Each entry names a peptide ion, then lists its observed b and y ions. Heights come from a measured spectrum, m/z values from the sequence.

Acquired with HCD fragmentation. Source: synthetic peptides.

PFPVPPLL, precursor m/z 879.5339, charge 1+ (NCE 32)
245.1284 (190) [b2]  245.1860 (30) [y2]
342.1812 (110) [b3]  342.2387 (100) [y3]
439.2915 (999) [y4]  441.2496 (60) [b4]
538.3024 (40) [b5]  748.4392 (20) [b7]

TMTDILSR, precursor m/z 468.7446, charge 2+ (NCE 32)
175.1190 (110) [y1]  233.0954 (180) [b2]
262.1510 (70) [y2]  334.1431 (20) [b3]
375.2350 (150) [y3]  449.1701 (10) [b4]
488.3191 (320) [y4]  603.3461 (240) [y5]
704.3937 (999) [y6]  835.4342 (60) [y7]

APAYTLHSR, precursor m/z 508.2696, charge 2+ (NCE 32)
169.0972 (579) [b2]  175.1190 (80) [y1]
240.1343 (220) [b3]  262.1510 (110) [y2]
307.1745 (20) [y5^2]  388.7061 (150) [y6^2]
399.2099 (210) [y3]  403.1976 (20) [b4]
424.2247 (130) [y7^2]  472.7511 (889) [y8^2]
512.2939 (250) [y4]  613.3416 (679) [y5]
776.4050 (809) [y6]  847.4421 (999) [y7]
944.4948 (130) [y8]

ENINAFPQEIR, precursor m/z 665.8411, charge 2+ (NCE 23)
175.1190 (50) [y1]  244.0928 (250) [b2]
288.2030 (50) [y2]  321.6821 (10) [y5^2]
357.1768 (100) [b3]  417.2456 (30) [y3]
471.2198 (40) [b4]  487.7563 (20) [y8^2]
542.2569 (120) [b5]  544.2984 (50) [y9^2]
545.3042 (20) [y4]  642.3569 (999) [y5]
689.3253 (90) [b6]  789.4254 (350) [y6]
860.4625 (150) [y7]  974.5054 (240) [y8]
1087.5895 (60) [y9]

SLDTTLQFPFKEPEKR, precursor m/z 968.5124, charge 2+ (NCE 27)
175.1190 (300) [y1]  303.2139 (350) [y2]
316.1503 (50) [b3]  417.1980 (50) [b4]
518.2457 (100) [b5]  529.3093 (500) [y4]
631.3297 (100) [b6]  658.3519 (200) [y5]
709.8932 (150) [y11^2]  759.3883 (100) [b7]
760.4170 (150) [y12^2]  786.4468 (100) [y6]
810.9409 (400) [y13^2]  868.4543 (150) [y14^2]
906.4567 (200) [b8]  933.5153 (50) [y7]
1030.5680 (999) [y8]  1177.6365 (500) [y9]
1305.6949 (300) [y10]  1407.7155 (150) [b12]
1418.7791 (100) [y11]  1633.8108 (100) [b14]
1761.9058 (50) [b15]

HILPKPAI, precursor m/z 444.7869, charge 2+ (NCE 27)
132.1019 (470) [y1]  203.1390 (200) [y2]
251.1503 (989) [b2]  300.1918 (999) [y3]
343.7210 (240) [b6^2]  364.2343 (579) [b3]
379.2396 (390) [b7^2]  428.2867 (190) [y4]
525.3395 (549) [y5]  589.3820 (210) [b5]
638.4236 (799) [y6]  751.5076 (270) [y7]

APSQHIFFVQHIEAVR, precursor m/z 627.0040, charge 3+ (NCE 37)
169.0972 (232) [b2]  175.1190 (430) [y1]
256.1292 (58) [b3]  261.1270 (23) [b5^2]
274.1874 (46) [y2]  317.6690 (23) [b6^2]
345.2245 (349) [y3]  362.7086 (314) [y6^2]
384.1878 (58) [b4]  391.2032 (35) [b7^2]
426.7379 (35) [y7^2]  464.7374 (46) [b8^2]
474.2671 (813) [y4]  476.2722 (58) [y8^2]
514.2716 (23) [b9^2]  521.2466 (186) [b5]
549.8063 (93) [y9^2]  587.3511 (999) [y5]
623.3406 (116) [y10^2]  634.3307 (186) [b6]
679.8826 (58) [y11^2]  724.4100 (825) [y6]
748.4120 (58) [y12^2]  781.3992 (139) [b7]
852.4686 (395) [y7]  855.9573 (23) [y14^2]
928.4676 (139) [b8]  951.5370 (221) [y8]
1027.5360 (70) [b9]  1098.6055 (174) [y9]
1155.5946 (58) [b10]  1245.6738 (395) [y10]
1358.7579 (116) [y11]  1495.8169 (12) [y12]

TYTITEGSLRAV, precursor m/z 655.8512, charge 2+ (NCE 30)
118.0863 (40) [y1]  189.1234 (80) [y2]
265.1183 (430) [b2]  345.2245 (60) [y3]
366.1660 (240) [b3]  416.7298 (30) [y8^2]
458.3085 (30) [y4]  479.2500 (20) [b4]
545.3406 (70) [y5]  561.7931 (30) [b10^2]
602.3621 (390) [y6]  731.4046 (340) [y7]
832.4523 (999) [y8]  945.5364 (340) [y9]
1046.5841 (529) [y10]  1122.5790 (50) [b10]

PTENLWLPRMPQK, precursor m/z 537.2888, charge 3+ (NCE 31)
147.1128 (350) [y1]  199.1077 (160) [b2]
328.1503 (40) [b3]  372.2242 (80) [y3]
378.7129 (120) [y6^2]  435.2549 (60) [y7^2]
442.1932 (100) [b4]  503.2646 (70) [y4]
528.2946 (240) [y8^2]  554.3009 (50) [b9^2]
555.2773 (260) [b5]  584.8366 (90) [y9^2]
619.8212 (50) [b10^2]  641.8581 (140) [y10^2]
659.3657 (50) [y5]  668.3475 (50) [b11^2]
706.3794 (320) [y11^2]  732.3768 (40) [b12^2]
741.3566 (160) [b6]  756.4185 (999) [y6]
756.9032 (480) [y12^2]  854.4407 (40) [b7]
869.5026 (280) [y7]  1055.5819 (190) [y8]
1168.6659 (40) [y9]  1282.7089 (30) [y10]

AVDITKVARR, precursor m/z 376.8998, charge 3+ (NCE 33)
171.1128 (110) [b2]  175.1190 (400) [y1]
286.1397 (40) [b3]  315.2139 (80) [y5^2]
331.2201 (20) [y2]  365.7378 (250) [y6^2]
402.2572 (80) [y3]  422.2798 (460) [y7^2]
479.7932 (999) [y8^2]  501.3256 (90) [y4]
529.3275 (140) [y9^2]  628.3665 (20) [b6]
629.4205 (60) [y5]  730.4683 (70) [y6]